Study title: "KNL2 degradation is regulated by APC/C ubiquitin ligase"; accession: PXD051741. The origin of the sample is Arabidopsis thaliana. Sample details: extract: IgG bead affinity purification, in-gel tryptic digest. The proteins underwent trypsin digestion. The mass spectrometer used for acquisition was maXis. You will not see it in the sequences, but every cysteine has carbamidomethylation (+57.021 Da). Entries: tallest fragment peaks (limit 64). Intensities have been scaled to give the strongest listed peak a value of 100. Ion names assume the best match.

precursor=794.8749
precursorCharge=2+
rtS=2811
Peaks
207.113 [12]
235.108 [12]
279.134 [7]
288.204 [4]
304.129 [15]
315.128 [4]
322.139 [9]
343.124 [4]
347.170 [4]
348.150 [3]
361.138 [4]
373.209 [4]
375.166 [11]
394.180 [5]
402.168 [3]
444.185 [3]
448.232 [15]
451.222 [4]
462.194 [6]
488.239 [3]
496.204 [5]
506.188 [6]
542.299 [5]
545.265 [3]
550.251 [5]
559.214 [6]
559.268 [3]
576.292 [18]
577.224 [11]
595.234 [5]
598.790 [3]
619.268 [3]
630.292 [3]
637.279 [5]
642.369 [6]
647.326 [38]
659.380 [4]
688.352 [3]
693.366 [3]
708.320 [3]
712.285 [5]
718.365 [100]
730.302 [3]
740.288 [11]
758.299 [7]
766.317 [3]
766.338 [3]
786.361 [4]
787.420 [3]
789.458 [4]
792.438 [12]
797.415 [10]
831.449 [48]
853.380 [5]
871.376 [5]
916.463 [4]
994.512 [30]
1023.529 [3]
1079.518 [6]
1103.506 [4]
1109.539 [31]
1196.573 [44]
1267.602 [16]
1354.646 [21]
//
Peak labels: 288.20 is y2+; 448.23 is y3+; 576.29 is y4+; 647.33 is y5+; 718.37 is y6+; 831.45 is y7+; 994.51 is y8+; 1109.54 is y9+; 1196.57 is y10+; 598.79 is y10++; 1267.60 is y11+; 1354.65 is y12+; 235.11 is b2+; 322.14 is b3+; 595.23 is b6+; 758.30 is b7+; 871.38 is b8+; 559.27 is y4-NH3+; 304.13 is b3-H2O+; 375.17 is b4-H2O+; 462.19 is b5-H2O+; 577.22 is b6-H2O+; 740.29 is b7-H2O+; 853.38 is b8-H2O+; 207.11 is a2+; 730.30 is a7+; 786.36 is prec-NH3++
ID: SFSASDYIAAQCLR - almost certain, 99%
Formula: C68H105N19O23S
Precursor mass error: +0.1 ppm
Bonds covered: 11 of 13
Measured neutral mass: 1587.735 Da